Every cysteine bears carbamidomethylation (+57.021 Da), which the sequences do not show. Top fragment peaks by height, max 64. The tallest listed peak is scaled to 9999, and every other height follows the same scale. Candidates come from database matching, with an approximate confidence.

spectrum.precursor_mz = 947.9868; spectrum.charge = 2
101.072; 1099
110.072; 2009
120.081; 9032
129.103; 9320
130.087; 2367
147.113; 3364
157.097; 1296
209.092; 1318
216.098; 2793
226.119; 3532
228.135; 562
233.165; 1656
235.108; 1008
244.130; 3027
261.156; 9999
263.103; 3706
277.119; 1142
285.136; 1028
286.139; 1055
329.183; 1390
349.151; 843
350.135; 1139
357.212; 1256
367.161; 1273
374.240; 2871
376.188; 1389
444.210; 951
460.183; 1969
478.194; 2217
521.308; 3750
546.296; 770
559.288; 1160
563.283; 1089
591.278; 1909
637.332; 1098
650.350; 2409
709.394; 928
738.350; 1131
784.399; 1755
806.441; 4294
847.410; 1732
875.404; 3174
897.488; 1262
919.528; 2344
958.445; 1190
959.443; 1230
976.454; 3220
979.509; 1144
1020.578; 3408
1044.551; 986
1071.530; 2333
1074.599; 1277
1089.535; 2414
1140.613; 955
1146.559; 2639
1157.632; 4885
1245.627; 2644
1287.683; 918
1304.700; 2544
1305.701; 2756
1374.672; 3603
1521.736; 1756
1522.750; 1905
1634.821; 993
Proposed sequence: FDSQLFHTIGVEFLNK (99%)
Modifications: none
Chemical formula: C89H131N21O25
Calculated mass: 1893.9625 Da
Matched intensity: 88%
Bond coverage: 14 of 15
Order not fixed by the main ion series: F1-D2
Assigned peaks: 261.156 (y2) | 129.103 (y1-H2O) | 120.081 (immonium F) | 1157.632 (y10) | 806.441 (y7) | 521.308 (y4) | 263.103 (b2) | 1374.672 (b12) | 1020.578 (y9) | 147.113 (y1) | 976.454 (b8) | 875.404 (b7) | 244.130 (y2-NH3) | 374.240 (y3) | 216.098 (SQ internal) | 1305.701 (y11 M+1) | 1245.627 (b11) | 1146.559 (b10) | 1304.700 (y11) | 1089.535 (b9) | 650.350 (y5) | 130.087 (y1-NH3) | 919.528 (y8) | 1071.530 (b9-H2O) | 478.194 (b4) | 110.072 (immonium H) | 460.183 (b4-H2O) | 591.278 (b5) | 1522.750 (b13 M+1) | 1521.736 (b13) | 847.410 (a7) | 329.183 (SQL internal) | 376.188 (VEF internal) | 157.097 (GV internal) | 357.212 (y3-NH3) | 959.443 (b8-H2O M+1) | 958.445 (b8-H2O) | 277.119 (EF internal) | 350.135 (b3) | 738.350 (b6) | 101.072 (immonium Q) | 563.283 (a5) | 286.139 (GVE internal) | 285.136 (FH internal) | 235.108 (a2) | 1634.821 (b14) | 1140.613 (y10-NH3) | 444.210 (DSQL internal) | 709.394 (y12^2) | 1287.683 (y11-NH3) | 228.135 (LN internal)

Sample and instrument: The sample was taken from Mus musculus. Experimental condition: strain: NIH3T3; material: cell lysate; extract: biotinylated 20(S)-hydroxycholesterol probe pulldown. Digested with trypsin. The data were collected using HCD fragmentation.